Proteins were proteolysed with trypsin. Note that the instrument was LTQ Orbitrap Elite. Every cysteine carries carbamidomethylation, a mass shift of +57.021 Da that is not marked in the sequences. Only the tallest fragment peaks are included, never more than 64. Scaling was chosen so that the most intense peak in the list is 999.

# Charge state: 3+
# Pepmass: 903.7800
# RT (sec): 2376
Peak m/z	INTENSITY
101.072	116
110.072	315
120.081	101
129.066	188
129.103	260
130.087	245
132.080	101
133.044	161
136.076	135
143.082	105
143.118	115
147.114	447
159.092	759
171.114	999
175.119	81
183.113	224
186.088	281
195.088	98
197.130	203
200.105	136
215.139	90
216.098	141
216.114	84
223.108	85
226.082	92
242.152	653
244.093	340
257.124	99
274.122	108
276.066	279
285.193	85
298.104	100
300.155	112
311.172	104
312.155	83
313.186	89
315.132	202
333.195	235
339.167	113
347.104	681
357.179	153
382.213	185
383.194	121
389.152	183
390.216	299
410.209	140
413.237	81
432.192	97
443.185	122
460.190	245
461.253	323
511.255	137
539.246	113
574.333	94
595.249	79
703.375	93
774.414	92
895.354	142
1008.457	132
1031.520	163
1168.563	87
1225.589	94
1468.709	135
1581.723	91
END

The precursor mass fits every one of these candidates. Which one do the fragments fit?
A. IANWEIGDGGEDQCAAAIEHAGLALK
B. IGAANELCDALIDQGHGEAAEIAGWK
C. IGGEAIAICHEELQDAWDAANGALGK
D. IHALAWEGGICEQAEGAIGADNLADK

Choice B, IGAANELCDALIDQGHGEAAEIAGWK.

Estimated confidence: 99%
Peak annotations: [(147.114, "y1"), (333.195, "y2"), (390.216, "y3"), (461.253, "y4"), (574.333, "y5"), (703.375, "y6"), (774.414, "y7"), (1031.520, "y10"), (1168.563, "y11"), (1225.589, "y12"), (1468.709, "y14"), (171.114, "b2"), (242.152, "b3"), (313.186, "b4"), (129.103, "y1-H2O"), (130.087, "y1-NH3"), (410.209, "b5-NH3"), (539.246, "b6-NH3"), (143.118, "a2"), (285.193, "a4"), (129.066, "int(GA)"), (143.082, "int(AA)"), (186.088, "int(AN)"), (195.088, "int(GH)"), (200.105, "int(GAA)"), (216.098, "int(NE-CO)"), (226.082, "int(NE-H2O)"), (244.093, "int(NE)"), (257.124, "int(AAN)"), (274.122, "int(LC)"), (276.066, "int(CD)"), (300.155, "int(DAL)"), (315.132, "int(ANE)"), (339.167, "int(NEL-H2O)"), (347.104, "int(CDA)"), (357.179, "int(NEL)"), (389.152, "int(LCD)"), (460.190, "int(LCDA)"), (101.072, "imm. Q"), (110.072, "imm. H"), (133.044, "imm. C(cam)"), (159.092, "imm. W")]